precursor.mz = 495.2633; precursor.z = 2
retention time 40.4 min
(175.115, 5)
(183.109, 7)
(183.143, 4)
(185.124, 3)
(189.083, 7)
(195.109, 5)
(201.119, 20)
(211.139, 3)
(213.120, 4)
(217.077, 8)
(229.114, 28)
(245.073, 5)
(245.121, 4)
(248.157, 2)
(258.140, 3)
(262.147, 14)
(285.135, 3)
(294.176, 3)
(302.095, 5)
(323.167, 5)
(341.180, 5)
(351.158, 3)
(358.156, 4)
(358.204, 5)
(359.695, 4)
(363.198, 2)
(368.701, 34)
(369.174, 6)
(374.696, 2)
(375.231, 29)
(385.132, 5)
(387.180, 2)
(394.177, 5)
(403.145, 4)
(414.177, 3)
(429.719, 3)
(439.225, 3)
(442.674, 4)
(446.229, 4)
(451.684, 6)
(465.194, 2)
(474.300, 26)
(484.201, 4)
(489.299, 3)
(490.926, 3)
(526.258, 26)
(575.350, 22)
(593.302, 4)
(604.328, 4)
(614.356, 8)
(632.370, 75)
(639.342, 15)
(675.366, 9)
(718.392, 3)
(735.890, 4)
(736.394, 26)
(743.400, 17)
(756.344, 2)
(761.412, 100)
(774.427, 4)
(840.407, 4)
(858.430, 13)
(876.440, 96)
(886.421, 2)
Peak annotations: 175.115 y1, 262.147 y2, 375.231 y3, 474.300 y4, 575.350 y5, 632.370 y6, 761.412 y7, 876.440 y8, 229.114 b2, 358.156 b3, 245.121 y2-NH3, 358.204 y3-NH3, 614.356 y6-H2O, 743.400 y7-H2O, 858.430 y8-H2O, 429.719 y8-H2O++, 201.119 a2, 245.073 internal DE, 302.095 internal DEG, 403.145 internal DEGT
Candidate: LDEGTVLSR - 99%
Theoretical neutral mass: 988.5189 Da
Error: -6.9 ppm
Matched intensity: 65%
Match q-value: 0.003
Protein match: Internal virion protein (gp37, A9J7C5)
Residues: 292-300
Neutral mass: 988.512 Da
Cleavage: one end was not made by the enzyme
Order not shown by the fragments: none

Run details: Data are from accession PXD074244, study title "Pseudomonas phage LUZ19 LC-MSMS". Biological source: Pseudomonas phage LUZ19. Digested with trypsin. The instrument was impact II.